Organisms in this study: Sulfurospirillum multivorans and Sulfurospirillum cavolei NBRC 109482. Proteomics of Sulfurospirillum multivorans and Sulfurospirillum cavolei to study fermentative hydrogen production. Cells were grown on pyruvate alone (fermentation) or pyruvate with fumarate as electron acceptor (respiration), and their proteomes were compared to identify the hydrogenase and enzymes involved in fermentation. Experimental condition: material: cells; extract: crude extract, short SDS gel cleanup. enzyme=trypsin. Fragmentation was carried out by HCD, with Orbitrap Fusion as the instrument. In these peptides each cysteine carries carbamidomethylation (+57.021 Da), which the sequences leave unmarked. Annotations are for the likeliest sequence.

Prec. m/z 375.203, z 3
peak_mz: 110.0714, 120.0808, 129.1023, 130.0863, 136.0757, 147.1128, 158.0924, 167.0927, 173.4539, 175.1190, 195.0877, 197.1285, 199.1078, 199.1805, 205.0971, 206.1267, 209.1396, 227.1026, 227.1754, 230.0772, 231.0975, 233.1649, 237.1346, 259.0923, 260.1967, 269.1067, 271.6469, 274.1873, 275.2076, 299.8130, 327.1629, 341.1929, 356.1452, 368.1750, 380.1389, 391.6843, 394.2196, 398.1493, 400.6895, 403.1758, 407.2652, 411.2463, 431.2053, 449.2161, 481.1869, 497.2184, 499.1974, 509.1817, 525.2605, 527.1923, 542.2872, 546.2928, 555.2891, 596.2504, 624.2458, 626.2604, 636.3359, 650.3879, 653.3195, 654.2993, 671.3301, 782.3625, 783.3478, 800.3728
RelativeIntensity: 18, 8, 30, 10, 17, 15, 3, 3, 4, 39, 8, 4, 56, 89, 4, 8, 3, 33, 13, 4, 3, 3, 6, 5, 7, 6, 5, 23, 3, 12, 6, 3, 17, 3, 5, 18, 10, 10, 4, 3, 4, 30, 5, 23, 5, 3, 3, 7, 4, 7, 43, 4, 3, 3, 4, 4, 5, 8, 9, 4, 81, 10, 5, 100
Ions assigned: 800.37 = y6; 199.18 = a2; 671.33 = y5; 199.11 = PE-CO internal; 542.29 = y4; 175.12 = y1; 227.10 = PE internal; 411.25 = y3; 449.22 = y7^2; 274.19 = y2; 391.68 = y6-H2O^2; 110.07 = Imm-H; 356.15 = PEE internal; 227.18 = b2; 299.81 = y7^3; 782.36 = y6-H2O; 394.22 = y3-NH3; 398.15 = EMH internal; 653.32 = y5-H2O; 206.13 = y3^2; 527.19 = EEMH internal; 327.16 = y5-H2O^2; 269.11 = MH internal; 237.13 = HV internal; 380.14 = EMH-H2O internal; 271.65 = y4^2; 783.35 = y6-NH3; 259.09 = EE internal; 525.26 = y4-NH3; 654.30 = y5-NH3; 400.69 = y6^2; 624.25 = PEEMH internal; 209.14 = HV-CO internal; 497.22 = EMHV internal; 231.10 = EE-CO internal; 158.09 = y1-NH3; 368.18 = MHV internal
ID: LLPEEMHVR
Certainty: 0.99
Also possible: none close
PTMs: none
Backbone bonds with an ion: 7 of 8
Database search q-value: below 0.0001
Taxon: Sulfurospirillum multivorans
Measured neutral mass: 1122.587 Da
Stretches of unproven order: none